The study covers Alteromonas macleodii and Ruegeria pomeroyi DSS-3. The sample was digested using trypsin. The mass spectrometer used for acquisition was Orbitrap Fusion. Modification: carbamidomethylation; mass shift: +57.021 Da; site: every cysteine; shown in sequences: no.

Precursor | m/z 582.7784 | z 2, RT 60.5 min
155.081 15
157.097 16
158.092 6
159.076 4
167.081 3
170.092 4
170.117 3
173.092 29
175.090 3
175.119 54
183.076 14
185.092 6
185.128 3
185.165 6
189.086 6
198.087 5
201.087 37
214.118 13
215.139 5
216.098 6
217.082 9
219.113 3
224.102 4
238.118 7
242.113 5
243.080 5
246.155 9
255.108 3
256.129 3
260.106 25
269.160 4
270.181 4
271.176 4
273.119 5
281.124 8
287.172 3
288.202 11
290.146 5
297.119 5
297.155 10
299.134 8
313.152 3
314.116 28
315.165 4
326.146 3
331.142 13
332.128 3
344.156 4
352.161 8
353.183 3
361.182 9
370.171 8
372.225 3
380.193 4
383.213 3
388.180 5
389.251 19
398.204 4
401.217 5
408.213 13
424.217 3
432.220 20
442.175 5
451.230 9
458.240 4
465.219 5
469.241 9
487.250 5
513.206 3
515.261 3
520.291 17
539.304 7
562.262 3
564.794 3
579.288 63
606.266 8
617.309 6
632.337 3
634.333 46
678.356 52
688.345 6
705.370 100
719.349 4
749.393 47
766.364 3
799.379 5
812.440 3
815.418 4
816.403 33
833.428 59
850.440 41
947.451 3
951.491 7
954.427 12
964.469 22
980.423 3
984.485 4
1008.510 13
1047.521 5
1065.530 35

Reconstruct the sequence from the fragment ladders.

With a charge of 2+, the precursor at m/z 582.7784 amounts to 1163.542 Da as a neutral molecule.

y series, read from the C-terminus, beginning at water plus a proton (19.018):
y1 175.119: +156.101 = R
y2 288.202: +113.083 = L/I
y3 389.251: +101.049 = T
y4 520.291: +131.040 = M
y5 634.333: +114.042 = N
y6 705.370: +71.037 = A
y7 833.428: +128.058 = Q
y8 964.469: +131.041 = M
MH+ minus the last y ion: 200.08 = a gap (could be A + E, in either order)

b ladder as read from the N-terminus, with a proton (1.007) as the base:
b2 201.087: +200.080 = a gap (could be A + E, in either order)
b3 332.128: +131.041 = M

What the steps support is <200.080>MQANMTLR; they leave the rest open. L stands for leucine or isoleucine, which have the same mass.

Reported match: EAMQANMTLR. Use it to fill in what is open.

Gap 200.080 -> EA (200.080)
Its calculated mass is 1163.543 Da, and the precursor gives 1163.542.

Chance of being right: 99%
Fragment annotation: 175.119: y1 +R | 288.202: y2 +L | 389.251: y3 +T | 520.291: y4 +M | 634.333: y5 +N | 705.370: y6 +A | 833.428: y7 +Q | 964.469: y8 +M | 201.087: b2 +EA | 332.128: b3 +M | 158.092: y1-NH3 | 271.176: y2-NH3 | 372.225: y3-NH3 | 617.309: y5-NH3 | 688.345: y6-NH3 | 815.418: y7-H2O | 816.403: y7-NH3 | 408.213: y7-H2O(2+) | 947.451: y8-NH3 | 183.076: b2-H2O | 314.116: b3-H2O | 442.175: b4-H2O | 173.092: a2 | 215.139: internal TL | 260.106: internal MQ | 331.142: internal AMQ
Probably mixed in: VGGTTAVFAADR, charge 2, m/z 582.80; its peaks: 157.097: b2 | 214.118: b3 | 290.146: y2 | 315.165: b4 | 361.182: y3 | 432.220: y4 | 487.250: b6 | 579.288: y5 | 678.356: y6 | 749.393: y7 | 850.440: y8 | 951.491: y9 | 1008.510: y10 | 1065.530: y11